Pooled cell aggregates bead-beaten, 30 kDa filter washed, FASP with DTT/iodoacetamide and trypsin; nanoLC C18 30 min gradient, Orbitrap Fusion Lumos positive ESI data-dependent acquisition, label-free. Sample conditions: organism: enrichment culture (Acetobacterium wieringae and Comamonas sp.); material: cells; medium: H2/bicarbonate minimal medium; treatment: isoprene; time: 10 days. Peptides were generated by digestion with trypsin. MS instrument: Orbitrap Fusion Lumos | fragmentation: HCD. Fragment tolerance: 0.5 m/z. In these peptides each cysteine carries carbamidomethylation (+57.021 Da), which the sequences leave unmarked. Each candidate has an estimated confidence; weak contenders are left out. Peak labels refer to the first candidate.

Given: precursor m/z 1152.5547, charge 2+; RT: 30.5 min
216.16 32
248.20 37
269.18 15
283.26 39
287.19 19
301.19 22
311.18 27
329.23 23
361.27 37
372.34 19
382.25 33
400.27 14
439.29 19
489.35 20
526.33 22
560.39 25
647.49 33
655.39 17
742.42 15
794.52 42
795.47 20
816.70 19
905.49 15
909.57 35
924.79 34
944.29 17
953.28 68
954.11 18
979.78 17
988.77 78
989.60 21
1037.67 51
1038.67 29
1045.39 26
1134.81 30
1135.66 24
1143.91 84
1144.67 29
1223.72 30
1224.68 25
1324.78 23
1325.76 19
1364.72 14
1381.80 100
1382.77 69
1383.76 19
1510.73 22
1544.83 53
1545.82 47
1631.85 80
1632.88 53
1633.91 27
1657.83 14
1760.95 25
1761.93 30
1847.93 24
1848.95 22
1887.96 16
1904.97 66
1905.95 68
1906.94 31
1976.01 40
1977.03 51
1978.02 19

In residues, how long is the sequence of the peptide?
Residues: 23.

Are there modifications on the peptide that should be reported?
Modifications to report: none.

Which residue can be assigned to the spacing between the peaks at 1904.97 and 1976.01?
The gap equals 71.04 and corresponds to alanine (A), which has a residue mass of 71.04.

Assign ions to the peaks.
ion	m/z
y2	248.20
y3	361.27
y4	489.35
y5	560.39
y6	647.49
y7	794.52
y8	909.57
y9	1037.67
y11	1223.72
y12	1324.78
y13	1381.80
y14	1544.83
y15	1631.85
y15++	816.70
y16	1760.95
y17	1847.93
y17++	924.79
y18	1904.97
y18++	953.28
y19	1976.01
y19++	988.77
y20++	1045.39
b3	216.16
b4	329.23
b5	400.27
b16	1510.73
b17	1657.83
y13-NH3	1364.72
y18-NH3	1887.96
y19-H2O++	979.78
b4-H2O	311.18
b5-H2O	382.25
b6-H2O	439.29
b7-H2O	526.33
b8-H2O	655.39
b9-H2O	742.42
b10-H2O	905.49
a4	301.19
a5	372.34
p-H2O++	1143.91
y7 M+1	795.47
y9 M+1	1038.67
y11 M+1	1224.68
y12 M+1	1325.76
y13 M+1	1382.77
y14 M+1	1545.82
y15 M+1	1632.88
y16 M+1	1761.93
y17 M+1	1848.95
y18 M+1	1905.95
y19 M+1	1977.03

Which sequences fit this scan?
- GGTIAGSESYGTADKDFSAQLTK, almost certain